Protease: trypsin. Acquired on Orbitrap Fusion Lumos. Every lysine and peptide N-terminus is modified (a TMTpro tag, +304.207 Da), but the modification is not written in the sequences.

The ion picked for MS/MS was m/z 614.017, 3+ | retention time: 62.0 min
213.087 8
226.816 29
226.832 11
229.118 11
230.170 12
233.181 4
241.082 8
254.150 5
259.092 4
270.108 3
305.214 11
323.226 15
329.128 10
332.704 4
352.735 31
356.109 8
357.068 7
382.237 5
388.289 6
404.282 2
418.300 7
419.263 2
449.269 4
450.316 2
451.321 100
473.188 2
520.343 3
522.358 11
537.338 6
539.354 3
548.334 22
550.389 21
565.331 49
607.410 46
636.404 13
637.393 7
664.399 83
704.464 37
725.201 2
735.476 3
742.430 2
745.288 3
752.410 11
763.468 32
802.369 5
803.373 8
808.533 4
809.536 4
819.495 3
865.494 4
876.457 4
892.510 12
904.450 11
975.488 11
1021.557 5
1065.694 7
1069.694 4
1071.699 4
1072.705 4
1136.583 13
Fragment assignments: 451.321 -> y1+, 664.399 -> b3+, 565.331 -> b2+, 607.410 -> y3+, 704.464 -> y4+, 763.468 -> b4+, 352.735 -> y4++, 550.389 -> y2+, 1136.583 -> b7+, 636.404 -> a3+, 892.510 -> b5+, 229.118 -> internal VE, 305.214 -> intact tag, 241.082 -> internal EE-H2O, 213.087 -> internal DP, 537.338 -> a2+, 1021.557 -> b6+, 254.150 -> internal PGV, 259.092 -> internal EE, 819.495 -> y5+, 270.108 -> internal DPG, 735.476 -> a4+, 473.188 -> internal VEED
First choice: PYVVEEDPGVK (99%)
Monoisotopic mass: 1839.0275 Da | Matched intensity: 66% | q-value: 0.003 | Residues whose order the peaks leave open: P1-Y2